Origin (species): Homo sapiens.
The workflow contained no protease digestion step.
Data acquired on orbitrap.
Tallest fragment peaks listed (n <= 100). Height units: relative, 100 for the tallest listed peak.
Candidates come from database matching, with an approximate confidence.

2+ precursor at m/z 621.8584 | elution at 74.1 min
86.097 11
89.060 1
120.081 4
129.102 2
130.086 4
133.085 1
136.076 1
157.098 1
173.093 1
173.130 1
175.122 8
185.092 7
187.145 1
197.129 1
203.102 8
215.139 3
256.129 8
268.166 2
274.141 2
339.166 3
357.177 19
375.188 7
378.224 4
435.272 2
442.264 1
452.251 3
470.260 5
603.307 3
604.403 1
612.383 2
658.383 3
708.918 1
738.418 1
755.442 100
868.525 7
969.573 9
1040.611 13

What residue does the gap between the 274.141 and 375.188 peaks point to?
The two peaks differ by 101.047; this matches threonine (T), residue mass 101.048.

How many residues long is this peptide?
12 amino acid residues.

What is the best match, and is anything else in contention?
TTATIPAALLDR (confidence 0.99)

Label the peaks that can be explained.
175.12  y_1
658.38  y_6
755.44  y_7
378.22  y_7++
868.53  y_8
969.57  y_9
1040.61  y_10
203.10  b_2
274.14  b_3
375.19  b_4
738.42  y_7-NH3
185.09  b_2-H2O
256.13  b_3-H2O
357.18  b_4-H2O
470.26  b_5-H2O
173.09  int. TA
187.15  int. TI-CO
197.13  int. TI-H2O
215.14  int. TI
86.10  imm. L/I

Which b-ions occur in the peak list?
b2, b3 and b4.

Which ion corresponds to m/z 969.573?
That's y_9 at m/z 969.573, in other words the last 9 residues (TIPAALLDR), charge 1+.